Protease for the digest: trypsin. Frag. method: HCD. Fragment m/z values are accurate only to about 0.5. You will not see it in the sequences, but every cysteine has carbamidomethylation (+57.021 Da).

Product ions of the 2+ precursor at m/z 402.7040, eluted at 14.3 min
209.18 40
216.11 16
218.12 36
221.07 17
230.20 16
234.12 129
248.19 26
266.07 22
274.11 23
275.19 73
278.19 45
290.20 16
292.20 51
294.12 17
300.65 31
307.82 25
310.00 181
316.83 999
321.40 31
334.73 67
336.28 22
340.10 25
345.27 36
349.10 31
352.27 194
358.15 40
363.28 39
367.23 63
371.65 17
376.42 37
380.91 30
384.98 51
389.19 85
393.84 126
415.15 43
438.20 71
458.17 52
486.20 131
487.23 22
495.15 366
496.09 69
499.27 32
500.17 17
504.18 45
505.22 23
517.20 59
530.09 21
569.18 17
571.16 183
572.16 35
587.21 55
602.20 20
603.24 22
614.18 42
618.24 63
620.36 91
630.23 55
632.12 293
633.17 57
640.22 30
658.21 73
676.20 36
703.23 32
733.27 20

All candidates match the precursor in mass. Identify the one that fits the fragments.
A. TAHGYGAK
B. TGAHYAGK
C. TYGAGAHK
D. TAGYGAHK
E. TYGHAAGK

A, sequence TAHGYGAK.

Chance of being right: 0.99
Peak assignments:
mz,ion
218.12,y2
275.19,y3
292.20,b3-18
310.00,b3
316.83,y6^2
349.10,b4-18
352.27,y7^2
367.23,b4
393.84,precursor-18^2
438.20,y4
495.15,y5
496.09,y5 M+1
530.09,b5
587.21,b6
632.12,y6
633.17,y6 M+1
640.22,b7-18
658.21,b7
703.23,y7